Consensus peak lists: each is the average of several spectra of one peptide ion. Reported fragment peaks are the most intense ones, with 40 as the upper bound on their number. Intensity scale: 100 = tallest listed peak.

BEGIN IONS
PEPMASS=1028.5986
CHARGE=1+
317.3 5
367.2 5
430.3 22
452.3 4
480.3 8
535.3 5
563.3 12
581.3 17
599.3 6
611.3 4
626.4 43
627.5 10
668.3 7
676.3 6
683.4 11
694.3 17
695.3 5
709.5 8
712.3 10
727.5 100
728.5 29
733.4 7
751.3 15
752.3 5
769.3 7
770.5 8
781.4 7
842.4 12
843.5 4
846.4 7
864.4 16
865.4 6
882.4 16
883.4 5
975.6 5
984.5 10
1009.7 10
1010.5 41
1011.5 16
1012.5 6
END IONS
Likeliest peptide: SVDTPVIGLK (firm, 99%)
Modified residues: none; Formula: C46H81N11O15; Share of listed intensity explained: 72%; From protein: Cytochrome bd-I ubiquinol oxidase subunit 1 (cydA, P0ABJ9); Protein positions: 299-308; Organism: Escherichia coli; Stretches of unproven order: S1-V2, P5-V6, G8-L9
Fragment matches:
- y4, 430.3
- y6, 626.4
- y7, 727.5
- y8, 842.4
- b6, 599.3
- b7, 712.3
- b9, 882.4
- y7-H2O, 709.5
- b6-H2O, 581.3
- b7-H2O, 694.3
- b8-H2O, 751.3
- b9-H2O, 864.4
- precursor-H2O, 1010.5
- y6 13C, 627.5
- b7-H2O 13C, 695.3
- y7 13C, 728.5
- b8-H2O 13C, 752.3
- y8 13C, 843.5
- b9-H2O 13C, 865.4
- b9 13C, 883.4

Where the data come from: Sample from Escherichia coli. Note that fragmentation was by CID. Fragments were measured at unit resolution, so match them within 0.5 m/z.